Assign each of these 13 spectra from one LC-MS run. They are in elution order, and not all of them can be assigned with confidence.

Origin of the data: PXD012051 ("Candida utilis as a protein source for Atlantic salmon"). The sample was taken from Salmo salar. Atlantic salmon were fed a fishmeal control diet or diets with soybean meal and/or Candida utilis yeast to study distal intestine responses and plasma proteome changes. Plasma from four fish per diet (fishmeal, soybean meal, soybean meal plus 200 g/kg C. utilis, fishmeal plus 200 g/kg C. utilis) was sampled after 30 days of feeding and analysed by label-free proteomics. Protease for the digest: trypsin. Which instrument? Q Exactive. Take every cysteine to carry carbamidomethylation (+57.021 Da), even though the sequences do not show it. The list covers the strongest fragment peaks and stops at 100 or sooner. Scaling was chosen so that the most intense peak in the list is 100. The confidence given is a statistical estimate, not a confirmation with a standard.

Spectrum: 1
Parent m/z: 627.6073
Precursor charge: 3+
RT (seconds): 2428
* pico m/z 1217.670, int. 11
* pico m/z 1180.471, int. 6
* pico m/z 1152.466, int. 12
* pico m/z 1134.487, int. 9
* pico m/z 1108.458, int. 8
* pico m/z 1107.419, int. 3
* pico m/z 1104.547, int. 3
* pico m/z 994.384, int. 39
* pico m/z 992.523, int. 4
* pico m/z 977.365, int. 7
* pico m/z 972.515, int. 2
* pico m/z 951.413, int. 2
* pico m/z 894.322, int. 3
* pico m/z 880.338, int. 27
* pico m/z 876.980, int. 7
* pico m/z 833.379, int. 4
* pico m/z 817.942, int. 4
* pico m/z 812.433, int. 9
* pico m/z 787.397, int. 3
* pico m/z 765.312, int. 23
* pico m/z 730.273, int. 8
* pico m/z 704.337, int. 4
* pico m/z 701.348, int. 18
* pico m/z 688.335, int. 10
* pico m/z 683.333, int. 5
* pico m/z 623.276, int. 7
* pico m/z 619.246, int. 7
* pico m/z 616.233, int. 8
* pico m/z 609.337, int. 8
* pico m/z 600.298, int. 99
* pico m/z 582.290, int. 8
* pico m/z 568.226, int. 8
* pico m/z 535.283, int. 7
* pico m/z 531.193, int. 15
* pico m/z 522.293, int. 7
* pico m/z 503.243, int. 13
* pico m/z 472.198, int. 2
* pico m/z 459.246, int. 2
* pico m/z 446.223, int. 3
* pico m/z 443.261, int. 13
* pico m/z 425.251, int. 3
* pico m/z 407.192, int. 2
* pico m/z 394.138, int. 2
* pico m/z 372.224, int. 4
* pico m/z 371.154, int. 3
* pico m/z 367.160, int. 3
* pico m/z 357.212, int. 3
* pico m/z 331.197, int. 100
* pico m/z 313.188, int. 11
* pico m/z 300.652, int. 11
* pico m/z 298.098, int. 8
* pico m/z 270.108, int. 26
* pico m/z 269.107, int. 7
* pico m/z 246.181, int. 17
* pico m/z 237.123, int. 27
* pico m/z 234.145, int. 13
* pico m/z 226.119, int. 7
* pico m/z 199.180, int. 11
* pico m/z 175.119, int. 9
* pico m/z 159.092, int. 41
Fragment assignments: y2 +SK = 234.145, y3 +P = 331.197, y4 +D = 446.223, y5 +G = 503.243, y6 +P = 600.298, y6^2 = 300.652, y7 +T = 701.348, b6 = 765.312, b7 +D = 880.338, b8 +N = 994.384, b9 +W = 1180.471, y3-H2O = 313.188, y6-H2O = 582.290, y7-H2O = 683.333, b8-NH3 = 977.365, a2 = 237.123, a9 = 1152.466, PGD internal = 270.108, PGDP internal = 367.160, TPGD internal = 371.154, imm(W) = 159.092
Call: TYDRDNDNWTPGDPSK
Match confidence: very high

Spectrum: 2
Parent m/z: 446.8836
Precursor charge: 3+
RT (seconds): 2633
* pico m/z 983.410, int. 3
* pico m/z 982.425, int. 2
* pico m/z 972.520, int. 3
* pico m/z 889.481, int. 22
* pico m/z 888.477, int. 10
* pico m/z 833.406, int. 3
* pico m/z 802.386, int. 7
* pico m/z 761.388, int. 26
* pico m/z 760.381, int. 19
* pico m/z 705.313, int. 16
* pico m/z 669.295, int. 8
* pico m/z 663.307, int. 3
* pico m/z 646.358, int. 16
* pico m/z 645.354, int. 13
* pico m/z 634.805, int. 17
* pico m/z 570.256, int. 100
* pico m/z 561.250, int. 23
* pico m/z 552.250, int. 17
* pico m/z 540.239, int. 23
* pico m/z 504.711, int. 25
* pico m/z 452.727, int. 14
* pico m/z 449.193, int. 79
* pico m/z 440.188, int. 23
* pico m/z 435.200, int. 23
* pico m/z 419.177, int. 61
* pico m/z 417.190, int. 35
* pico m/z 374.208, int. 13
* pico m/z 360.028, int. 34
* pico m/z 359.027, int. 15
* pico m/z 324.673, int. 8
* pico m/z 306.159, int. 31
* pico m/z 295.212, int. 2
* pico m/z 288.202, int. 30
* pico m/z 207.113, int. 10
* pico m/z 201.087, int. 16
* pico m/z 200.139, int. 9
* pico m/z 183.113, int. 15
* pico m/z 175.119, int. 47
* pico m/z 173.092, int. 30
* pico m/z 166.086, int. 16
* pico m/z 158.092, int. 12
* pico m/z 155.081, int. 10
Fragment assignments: y1 +R = 175.119, y2 +M = 306.159, y3 +E = 435.200, y7^2 = 449.193, y9^2 +IE = 570.256, b2 +AK = 200.139, b8^2 = 452.727, y1-NH3 = 158.092, y3-H2O = 417.190, y7-H2O^2 = 440.188, y8-H2O^2 = 504.711, y9-H2O^2 = 561.250, b2-NH3 = 183.113, b3-H2O = 295.212
Call: AKIEPVVEEMR plus a calcium ion in place of two protons (+37.947 Da), site not determined
Match confidence: high

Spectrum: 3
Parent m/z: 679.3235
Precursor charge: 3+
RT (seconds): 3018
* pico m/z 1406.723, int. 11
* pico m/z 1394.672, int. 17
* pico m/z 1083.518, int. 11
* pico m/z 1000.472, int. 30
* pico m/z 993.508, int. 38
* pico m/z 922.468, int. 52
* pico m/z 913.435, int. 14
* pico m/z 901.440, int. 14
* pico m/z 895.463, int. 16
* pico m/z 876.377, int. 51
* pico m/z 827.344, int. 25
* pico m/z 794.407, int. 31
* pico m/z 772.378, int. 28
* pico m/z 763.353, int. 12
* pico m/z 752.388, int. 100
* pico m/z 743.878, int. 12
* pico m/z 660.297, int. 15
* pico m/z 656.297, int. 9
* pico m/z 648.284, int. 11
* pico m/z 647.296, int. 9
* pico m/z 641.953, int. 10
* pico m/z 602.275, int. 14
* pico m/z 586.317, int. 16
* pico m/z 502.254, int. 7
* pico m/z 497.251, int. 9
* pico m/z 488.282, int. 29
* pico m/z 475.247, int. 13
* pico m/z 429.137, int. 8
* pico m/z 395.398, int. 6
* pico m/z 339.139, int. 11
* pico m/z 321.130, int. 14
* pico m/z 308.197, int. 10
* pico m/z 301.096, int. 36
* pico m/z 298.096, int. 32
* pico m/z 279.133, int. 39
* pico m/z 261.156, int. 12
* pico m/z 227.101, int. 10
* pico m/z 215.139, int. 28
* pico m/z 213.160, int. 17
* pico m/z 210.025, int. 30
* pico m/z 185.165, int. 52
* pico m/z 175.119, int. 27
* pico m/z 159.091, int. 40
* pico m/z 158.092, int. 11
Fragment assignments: y5 = 475.247, y7 +YR = 794.407, y8 +Q = 922.468, y9 +A = 993.508, y9^2 = 497.251, y12 +TNW = 1394.672, y13^2 +M = 763.353, b2 +LV = 213.160, a2 = 185.165, CHM internal = 429.137, imm(W) = 159.091
Call: LVCHMTNWAQYRPSSGK selected as M+1
Match confidence: high

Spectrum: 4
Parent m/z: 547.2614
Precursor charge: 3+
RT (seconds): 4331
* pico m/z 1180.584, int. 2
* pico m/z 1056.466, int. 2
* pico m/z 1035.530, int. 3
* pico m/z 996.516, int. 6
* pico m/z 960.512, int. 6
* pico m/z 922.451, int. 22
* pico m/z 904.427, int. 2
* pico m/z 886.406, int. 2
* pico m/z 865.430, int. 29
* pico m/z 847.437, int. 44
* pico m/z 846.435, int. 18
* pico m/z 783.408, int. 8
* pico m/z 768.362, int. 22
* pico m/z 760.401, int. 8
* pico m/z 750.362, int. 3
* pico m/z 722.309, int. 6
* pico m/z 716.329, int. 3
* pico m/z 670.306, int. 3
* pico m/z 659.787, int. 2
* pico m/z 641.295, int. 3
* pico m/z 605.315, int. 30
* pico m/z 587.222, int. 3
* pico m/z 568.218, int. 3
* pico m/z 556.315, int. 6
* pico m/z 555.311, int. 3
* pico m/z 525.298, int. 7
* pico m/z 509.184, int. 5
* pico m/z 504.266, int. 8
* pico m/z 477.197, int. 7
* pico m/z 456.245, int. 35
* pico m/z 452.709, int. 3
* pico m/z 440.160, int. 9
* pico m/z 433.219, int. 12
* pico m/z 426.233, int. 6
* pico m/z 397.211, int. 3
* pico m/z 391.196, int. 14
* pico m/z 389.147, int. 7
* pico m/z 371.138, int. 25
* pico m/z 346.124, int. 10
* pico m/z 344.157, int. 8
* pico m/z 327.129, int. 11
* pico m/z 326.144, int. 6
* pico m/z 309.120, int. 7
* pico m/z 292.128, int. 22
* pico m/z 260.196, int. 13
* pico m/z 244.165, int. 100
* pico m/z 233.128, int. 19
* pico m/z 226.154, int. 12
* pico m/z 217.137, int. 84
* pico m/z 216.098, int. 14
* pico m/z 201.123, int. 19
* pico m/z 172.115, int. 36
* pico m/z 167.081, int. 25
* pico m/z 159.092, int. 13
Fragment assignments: y2 +LK = 260.196, y4 +DE = 504.266, y5 +T = 605.315, y7 +PY = 865.430, y7^2 = 433.219, y8 +G = 922.451, y9 +L = 1035.530, b3 +EMQ = 389.147, y6-H2O = 750.362, y8-H2O = 904.427, b3-H2O = 371.138, QSQ-H2O internal = 326.144, QSQ internal = 344.157, TDE internal = 346.124, PYTD internal = 477.197, YTDE internal = 509.184
Call: EMQSQLGPYTDELK selected as M+1
Match confidence: very high

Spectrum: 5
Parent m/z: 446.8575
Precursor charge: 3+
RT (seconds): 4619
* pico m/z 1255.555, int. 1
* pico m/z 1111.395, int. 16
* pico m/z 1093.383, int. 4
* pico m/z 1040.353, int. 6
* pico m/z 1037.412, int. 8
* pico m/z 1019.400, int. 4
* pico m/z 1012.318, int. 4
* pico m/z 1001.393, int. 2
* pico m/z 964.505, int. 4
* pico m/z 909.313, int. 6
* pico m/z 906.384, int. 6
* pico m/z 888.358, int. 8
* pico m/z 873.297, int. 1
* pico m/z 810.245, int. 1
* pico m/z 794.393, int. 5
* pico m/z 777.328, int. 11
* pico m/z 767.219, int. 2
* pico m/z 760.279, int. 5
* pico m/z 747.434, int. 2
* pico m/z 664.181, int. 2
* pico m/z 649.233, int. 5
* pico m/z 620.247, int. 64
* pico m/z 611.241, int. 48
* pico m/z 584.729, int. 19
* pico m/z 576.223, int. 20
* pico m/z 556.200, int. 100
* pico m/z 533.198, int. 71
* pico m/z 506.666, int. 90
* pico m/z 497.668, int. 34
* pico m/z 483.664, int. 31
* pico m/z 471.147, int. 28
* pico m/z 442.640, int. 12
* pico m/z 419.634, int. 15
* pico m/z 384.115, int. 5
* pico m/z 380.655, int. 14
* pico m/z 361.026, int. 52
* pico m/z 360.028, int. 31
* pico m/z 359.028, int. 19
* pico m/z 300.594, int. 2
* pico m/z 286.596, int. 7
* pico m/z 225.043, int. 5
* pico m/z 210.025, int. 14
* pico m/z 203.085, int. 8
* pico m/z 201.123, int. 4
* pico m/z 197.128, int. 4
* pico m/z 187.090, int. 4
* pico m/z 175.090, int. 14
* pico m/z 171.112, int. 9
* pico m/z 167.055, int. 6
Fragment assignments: y8 = 1037.412, y9^2 +M = 584.729, y10^2 +A = 620.247, b2 +VA = 171.112, b9 = 1093.383, y7-H2O = 888.358, y8-H2O = 1019.400, y10-H2O^2 = 611.241
Call: VAMMEYMAQVK with a calcium ion in place of two protons (+37.947 Da); the site is not settled
Match confidence: high

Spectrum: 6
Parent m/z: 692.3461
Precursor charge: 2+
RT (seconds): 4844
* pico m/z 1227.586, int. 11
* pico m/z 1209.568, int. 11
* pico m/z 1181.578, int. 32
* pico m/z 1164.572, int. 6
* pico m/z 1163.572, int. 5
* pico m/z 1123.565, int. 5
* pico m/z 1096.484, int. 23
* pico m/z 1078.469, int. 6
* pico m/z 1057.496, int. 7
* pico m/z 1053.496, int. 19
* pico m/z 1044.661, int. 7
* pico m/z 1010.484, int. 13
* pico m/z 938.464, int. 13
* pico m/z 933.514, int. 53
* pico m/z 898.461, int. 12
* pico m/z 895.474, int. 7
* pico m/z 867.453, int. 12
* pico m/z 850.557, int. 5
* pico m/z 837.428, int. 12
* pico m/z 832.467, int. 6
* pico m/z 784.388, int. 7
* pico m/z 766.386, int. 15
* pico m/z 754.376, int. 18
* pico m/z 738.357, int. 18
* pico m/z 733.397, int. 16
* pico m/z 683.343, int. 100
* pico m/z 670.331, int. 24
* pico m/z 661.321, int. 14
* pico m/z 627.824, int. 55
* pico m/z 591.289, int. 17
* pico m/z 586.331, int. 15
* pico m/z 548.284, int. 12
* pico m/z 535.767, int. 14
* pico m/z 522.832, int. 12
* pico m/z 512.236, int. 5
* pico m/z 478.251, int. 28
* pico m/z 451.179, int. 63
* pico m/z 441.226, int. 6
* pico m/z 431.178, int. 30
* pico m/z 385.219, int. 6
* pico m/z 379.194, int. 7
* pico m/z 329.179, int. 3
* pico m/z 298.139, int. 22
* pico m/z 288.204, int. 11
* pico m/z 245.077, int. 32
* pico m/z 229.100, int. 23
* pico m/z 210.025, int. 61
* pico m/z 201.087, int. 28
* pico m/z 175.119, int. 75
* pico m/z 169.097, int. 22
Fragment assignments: y1 +R = 175.119, y2 +I = 288.204, y5 +PSN = 586.331, y6 +F = 733.397, y7 +V = 832.467, y8 +T = 933.514, y9^2 +D[Cation:Na] = 535.767, y11^2 +AI = 627.824, b2 +EA = 201.087, b4 +ID[Cation:Na] = 451.179, b10 = 1096.484, b11 +I = 1209.568, y3-NH3 = 385.219, y9-NH3 = 1053.496, a11 = 1181.578, precursor-H2O^2 = 683.343
Call: EAIDTVFPSNIR plus a sodium ion in place of a proton (+21.982 Da), site not determined
Match confidence: high

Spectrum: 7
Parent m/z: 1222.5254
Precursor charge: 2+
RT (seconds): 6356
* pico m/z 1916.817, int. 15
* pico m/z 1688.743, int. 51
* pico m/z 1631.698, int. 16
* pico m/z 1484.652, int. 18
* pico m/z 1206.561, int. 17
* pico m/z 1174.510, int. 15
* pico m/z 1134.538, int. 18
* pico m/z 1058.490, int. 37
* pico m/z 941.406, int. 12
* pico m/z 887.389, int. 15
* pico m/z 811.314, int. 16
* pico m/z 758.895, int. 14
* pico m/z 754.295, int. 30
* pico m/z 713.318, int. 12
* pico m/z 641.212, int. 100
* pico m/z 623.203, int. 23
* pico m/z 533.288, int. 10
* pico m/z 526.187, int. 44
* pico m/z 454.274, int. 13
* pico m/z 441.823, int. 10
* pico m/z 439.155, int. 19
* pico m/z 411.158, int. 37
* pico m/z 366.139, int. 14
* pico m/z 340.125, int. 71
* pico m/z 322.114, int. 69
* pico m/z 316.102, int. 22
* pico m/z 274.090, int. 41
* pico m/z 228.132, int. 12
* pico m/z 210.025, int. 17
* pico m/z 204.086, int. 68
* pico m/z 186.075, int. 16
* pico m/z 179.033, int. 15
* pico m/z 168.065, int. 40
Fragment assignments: y4 = 454.274, y12 = 1484.652, y13 +F = 1631.698, y14 +G = 1688.743, y16 +DI = 1916.817, b3 +SDH = 340.125, b4 +A = 411.158, b5 +D = 526.187, b6 +D = 641.212, b7 +I = 754.295, b8 +G = 811.314, b3-H2O = 322.114, b6-H2O = 623.203, DHAD internal = 439.155
Call: SDHADDIGFMFGSCFWN[Deamidated]GHIK selected as M+2
Match confidence: high

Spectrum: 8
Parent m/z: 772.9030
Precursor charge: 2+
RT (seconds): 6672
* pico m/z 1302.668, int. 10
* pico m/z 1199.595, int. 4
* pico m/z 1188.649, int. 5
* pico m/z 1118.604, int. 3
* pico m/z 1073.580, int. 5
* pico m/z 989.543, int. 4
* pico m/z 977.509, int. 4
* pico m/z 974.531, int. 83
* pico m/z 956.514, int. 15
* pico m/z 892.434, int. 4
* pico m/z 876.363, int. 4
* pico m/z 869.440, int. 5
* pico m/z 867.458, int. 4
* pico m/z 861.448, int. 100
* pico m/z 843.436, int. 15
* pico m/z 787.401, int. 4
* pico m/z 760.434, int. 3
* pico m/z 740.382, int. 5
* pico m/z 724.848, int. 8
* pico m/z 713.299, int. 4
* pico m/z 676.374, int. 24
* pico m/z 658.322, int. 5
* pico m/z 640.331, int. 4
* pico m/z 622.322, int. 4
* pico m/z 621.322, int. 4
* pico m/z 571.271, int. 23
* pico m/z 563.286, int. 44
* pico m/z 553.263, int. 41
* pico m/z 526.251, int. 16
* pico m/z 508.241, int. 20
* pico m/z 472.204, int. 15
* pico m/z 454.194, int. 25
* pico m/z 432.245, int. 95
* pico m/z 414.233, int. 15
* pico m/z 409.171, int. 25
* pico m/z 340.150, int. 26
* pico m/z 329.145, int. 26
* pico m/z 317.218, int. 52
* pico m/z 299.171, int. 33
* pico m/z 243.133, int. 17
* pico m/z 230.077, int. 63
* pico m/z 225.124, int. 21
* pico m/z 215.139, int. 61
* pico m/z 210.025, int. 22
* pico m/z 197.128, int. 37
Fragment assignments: y3 +GLK = 317.218, y4 +N[Deamidated] = 432.245, y5 +M = 563.286, y6 +L = 676.374, y8 +GQ = 861.448, y9 +I = 974.531, y12 +DNV = 1302.668, b2 +EI = 243.133, b4 +DN = 472.204, b5 +V = 571.271, b8 +IGQ = 869.440, y4-H2O = 414.233, y7-NH3 = 787.401, b2-H2O = 225.124, b3-H2O = 340.150, b4-H2O = 454.194, b5-H2O = 553.263, a2 = 215.139, DN internal = 230.077, IGQ internal = 299.171, DNV internal = 329.145
Call: EIDNVIGQLMN[Deamidated]GLK
Match confidence: very high

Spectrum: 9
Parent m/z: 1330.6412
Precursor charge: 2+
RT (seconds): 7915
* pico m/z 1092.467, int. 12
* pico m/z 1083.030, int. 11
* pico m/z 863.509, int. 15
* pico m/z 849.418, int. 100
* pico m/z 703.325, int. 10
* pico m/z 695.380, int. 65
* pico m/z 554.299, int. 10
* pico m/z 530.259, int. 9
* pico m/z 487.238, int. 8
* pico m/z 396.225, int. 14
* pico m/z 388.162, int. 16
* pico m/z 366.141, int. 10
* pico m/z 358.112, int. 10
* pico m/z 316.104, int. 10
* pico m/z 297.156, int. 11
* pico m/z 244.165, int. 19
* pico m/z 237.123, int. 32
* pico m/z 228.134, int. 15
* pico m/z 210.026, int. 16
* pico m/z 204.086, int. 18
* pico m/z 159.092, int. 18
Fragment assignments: y2 +PK = 244.165, y4 +YF = 554.299, y7 +PLV = 863.509, b2 +VQ = 228.134, b3 +C = 388.162, b4 +V = 487.238
Call: VQCVFDVSDMVTNDDAPLVYFPK selected as M+1
Match confidence: high
Alternatives: VQCVFDVSDMVTN[Deamidated]DDAPLVYFPK [very low]
Either deamidation, or the instrument picked a heavier isotope.

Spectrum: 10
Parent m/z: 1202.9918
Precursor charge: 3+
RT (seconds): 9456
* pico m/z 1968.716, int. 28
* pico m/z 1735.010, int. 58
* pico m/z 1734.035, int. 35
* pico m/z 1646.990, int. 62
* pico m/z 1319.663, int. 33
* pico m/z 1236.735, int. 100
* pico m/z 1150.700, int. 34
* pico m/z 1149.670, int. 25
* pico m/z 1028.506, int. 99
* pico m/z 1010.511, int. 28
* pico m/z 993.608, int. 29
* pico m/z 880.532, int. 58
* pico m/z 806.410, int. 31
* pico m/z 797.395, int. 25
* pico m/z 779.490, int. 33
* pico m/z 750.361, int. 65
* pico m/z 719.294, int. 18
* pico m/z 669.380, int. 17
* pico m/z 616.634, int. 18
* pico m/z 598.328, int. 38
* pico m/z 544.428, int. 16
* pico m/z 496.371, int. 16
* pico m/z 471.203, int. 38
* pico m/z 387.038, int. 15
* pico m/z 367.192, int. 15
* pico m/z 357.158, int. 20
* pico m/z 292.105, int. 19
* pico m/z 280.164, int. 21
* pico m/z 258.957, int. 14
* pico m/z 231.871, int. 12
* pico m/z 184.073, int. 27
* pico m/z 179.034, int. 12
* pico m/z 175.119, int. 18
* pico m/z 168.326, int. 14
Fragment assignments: y1 +R = 175.119, y7 = 779.490, y8 +T = 880.532, y9 +L = 993.608, y12 +SGV = 1236.735, y16 = 1646.990, y17 +S = 1734.035, b5 = 598.328, b9 = 1028.506, b14^2 = 806.410, b9-H2O = 1010.511, b14-H2O^2 = 797.395, QPM internal = 357.158, PMQN internal = 471.203
Call: LYAHLSQSQPMQNLLFSPISISGVLTHLLLGAR selected as M+2
Match confidence: low
Alternatives: LYAHLSQSQPMQN[Deamidated]LLFSPISISGVLTHLLLGAR selected as M+1 [very low]
Either deamidation, or the instrument picked a heavier isotope.

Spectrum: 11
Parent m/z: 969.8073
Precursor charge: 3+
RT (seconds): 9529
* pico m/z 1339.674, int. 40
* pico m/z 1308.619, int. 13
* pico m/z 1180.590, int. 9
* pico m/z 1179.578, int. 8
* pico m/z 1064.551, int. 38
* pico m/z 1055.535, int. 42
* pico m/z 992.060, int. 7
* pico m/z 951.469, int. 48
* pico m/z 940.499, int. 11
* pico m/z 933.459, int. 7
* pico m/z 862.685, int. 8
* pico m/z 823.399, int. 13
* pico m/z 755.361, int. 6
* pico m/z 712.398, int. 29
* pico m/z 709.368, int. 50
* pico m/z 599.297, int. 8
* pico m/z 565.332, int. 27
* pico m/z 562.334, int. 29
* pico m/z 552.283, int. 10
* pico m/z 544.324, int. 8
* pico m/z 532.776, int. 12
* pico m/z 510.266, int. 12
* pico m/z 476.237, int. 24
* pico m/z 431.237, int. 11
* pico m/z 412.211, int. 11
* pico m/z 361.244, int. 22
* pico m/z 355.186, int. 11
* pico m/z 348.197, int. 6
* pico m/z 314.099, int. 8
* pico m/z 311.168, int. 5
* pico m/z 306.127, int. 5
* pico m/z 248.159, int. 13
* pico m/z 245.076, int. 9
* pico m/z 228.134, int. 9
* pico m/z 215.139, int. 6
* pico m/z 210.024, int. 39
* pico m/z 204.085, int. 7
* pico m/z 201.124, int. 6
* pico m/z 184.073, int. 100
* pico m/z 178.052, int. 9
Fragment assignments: y7 = 951.469, y7^2 = 476.237, y8 +I = 1064.551, y8^2 = 532.776, b2 +TL = 215.139
Call: TLTCITTCTLTDNPTFIWYKNGQR selected as M+3
Match confidence: low

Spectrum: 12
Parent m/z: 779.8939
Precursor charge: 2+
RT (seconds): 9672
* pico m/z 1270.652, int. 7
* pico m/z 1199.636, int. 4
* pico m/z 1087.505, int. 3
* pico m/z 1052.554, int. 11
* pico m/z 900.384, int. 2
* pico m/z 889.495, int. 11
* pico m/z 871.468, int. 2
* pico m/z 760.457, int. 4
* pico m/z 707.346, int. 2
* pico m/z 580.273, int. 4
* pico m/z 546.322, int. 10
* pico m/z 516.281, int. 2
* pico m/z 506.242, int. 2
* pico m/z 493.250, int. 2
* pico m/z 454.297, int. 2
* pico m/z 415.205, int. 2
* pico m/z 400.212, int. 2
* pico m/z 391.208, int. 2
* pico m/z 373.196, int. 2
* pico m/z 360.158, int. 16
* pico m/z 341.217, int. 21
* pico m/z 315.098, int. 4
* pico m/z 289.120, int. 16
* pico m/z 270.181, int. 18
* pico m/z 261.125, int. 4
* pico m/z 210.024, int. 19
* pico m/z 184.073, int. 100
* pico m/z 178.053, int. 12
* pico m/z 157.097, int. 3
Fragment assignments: y5 = 546.322, y7 +TI = 760.457, y8 +E = 889.495, y9 +Y = 1052.554, y10 +F = 1199.636, y11 +A = 1270.652, b2 +[Formyl]-LM[Oxidation] = 289.120, b3 +A = 360.158, b7 = 900.384, a2 = 261.125
Call: [Formyl]-LM[Oxidation]AFYETISQAIK
Match confidence: high

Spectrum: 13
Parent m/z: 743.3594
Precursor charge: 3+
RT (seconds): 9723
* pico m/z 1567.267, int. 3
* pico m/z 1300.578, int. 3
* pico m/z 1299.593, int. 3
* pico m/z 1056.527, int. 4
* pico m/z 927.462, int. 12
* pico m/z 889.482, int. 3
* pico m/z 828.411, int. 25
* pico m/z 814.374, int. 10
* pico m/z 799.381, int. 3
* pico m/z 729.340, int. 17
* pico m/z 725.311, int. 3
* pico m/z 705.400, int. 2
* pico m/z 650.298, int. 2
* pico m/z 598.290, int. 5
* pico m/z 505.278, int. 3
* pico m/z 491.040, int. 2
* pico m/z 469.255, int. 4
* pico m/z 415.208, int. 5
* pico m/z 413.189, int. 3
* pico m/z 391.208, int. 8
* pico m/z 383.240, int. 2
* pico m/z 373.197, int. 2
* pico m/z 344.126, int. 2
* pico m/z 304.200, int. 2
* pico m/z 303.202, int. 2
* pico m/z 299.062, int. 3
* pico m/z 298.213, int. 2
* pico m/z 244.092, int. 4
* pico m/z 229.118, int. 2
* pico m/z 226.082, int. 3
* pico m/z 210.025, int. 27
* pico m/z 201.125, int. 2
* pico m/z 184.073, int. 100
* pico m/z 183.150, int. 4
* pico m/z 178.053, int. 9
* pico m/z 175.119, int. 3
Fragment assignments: y1 +R = 175.119, y3 +FF = 469.255, y4 +E = 598.290, y5 +M = 729.340, y6 +V = 828.411, y8 +EV = 1056.527, y10^2 +EN = 650.298, b8 = 814.374, b9 +I = 927.462, b12 +ENE = 1299.593, PMD internal = 344.126
Call: TPMDVAQAIENEVVMEFFR selected as M+2
Match confidence: very high